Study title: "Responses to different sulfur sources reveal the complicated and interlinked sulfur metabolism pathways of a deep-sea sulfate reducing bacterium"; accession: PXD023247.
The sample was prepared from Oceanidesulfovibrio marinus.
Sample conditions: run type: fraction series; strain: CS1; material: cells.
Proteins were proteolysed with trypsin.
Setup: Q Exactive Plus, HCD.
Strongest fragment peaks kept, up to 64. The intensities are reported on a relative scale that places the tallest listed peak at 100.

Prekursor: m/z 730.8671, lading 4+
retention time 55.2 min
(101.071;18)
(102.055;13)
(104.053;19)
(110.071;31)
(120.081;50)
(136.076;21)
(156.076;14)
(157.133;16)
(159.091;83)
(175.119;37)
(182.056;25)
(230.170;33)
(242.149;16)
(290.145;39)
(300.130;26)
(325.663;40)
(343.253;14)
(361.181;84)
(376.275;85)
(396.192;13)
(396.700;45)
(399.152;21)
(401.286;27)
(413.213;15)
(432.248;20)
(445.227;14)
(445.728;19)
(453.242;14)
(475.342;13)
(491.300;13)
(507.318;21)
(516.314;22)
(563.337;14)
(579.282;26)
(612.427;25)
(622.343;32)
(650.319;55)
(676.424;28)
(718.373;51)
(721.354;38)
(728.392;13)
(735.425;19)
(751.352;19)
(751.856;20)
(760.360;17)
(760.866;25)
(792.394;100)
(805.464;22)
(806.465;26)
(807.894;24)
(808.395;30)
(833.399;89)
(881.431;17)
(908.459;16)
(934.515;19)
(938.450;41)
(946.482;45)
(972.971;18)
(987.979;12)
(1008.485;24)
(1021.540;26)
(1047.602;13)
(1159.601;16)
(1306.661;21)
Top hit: [TMT6plex]-AMM[Oxidation]AAALADGESHLFNVLDSDDLIR
Certainty: 95%
Modifications: a TMT 6/10/11-plex tag on the N-terminus and oxidation on M3
Molecular formula: C122[13C]4H203N32[15N]O42S2
Calculated monoisotopic mass: 2919.4309 Da
Matched intensity: 49%
Bond coverage: 17 of 24
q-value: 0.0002
Protein: 3-phosphoshikimate 1-carboxyvinyltransferase (aroA, A0ABX6NGV2)
Location: 22-46
Precursor neutral mass: 2919.439 Da
Fragment matches: 175.119 y1, 401.286 y3, 516.314 y4, 718.373 y6, 833.399 y7, 946.482 y8, 1159.601 y10, 1306.661 y11, 972.971 y17 2+, 1008.485 y18 2+, 432.248 b2, 579.282 b3, 650.319 b4, 721.354 b5, 792.394 b6, 751.352 b13 2+, 807.894 b14 2+, 881.431 b15 2+, 938.450 b16 2+, 987.979 b17 2+, 728.392 b6-CH4SO, 102.055 imm(E), 104.053 imm(M), 110.071 imm(H), 120.081 imm(F), 230.170 cleaved tag, 751.856 b13 2+ isotope, 808.395 b14 2+ isotope